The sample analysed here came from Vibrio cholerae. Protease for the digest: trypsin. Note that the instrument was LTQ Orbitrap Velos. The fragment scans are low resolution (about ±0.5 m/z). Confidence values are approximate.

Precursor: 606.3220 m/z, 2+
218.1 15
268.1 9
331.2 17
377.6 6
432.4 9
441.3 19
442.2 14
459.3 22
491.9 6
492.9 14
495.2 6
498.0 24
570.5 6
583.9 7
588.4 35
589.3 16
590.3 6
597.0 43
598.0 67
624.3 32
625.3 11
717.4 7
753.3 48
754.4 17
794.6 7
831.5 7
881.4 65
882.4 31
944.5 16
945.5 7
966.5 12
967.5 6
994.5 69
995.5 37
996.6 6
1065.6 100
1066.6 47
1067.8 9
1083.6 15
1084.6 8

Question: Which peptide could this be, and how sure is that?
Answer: [Gln->pyro-Glu]-QRLNEEQLAK, 99%

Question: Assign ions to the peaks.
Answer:
b9: 1065.6
b8: 994.5
b7: 881.4
b6: 753.3
b9 isotope: 1066.6
parent-H2O^2+: 597.0
b8 isotope: 995.5
y5: 588.4
b5: 624.3
b7 isotope: 882.4
b8^2+: 498.0
y4: 459.3
y4-H2O: 441.3
y3: 331.2
b6 isotope: 754.4
y8: 944.5
y5 isotope: 589.3
y9-NH3: 1083.6
y2: 218.1
a8: 966.5
b5 isotope: 625.3
b2: 268.1
y9-NH3 isotope: 1084.6
y8 isotope: 945.5
y7: 831.5
y6: 717.4
b4: 495.2

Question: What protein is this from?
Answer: Protein FlaG (flaG, P0C6D4), residues 74 to 83.

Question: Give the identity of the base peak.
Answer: The peak at m/z 1065.6 is assigned to b9, which represents the first 9 residues (QRLNEEQLA), charge 1+.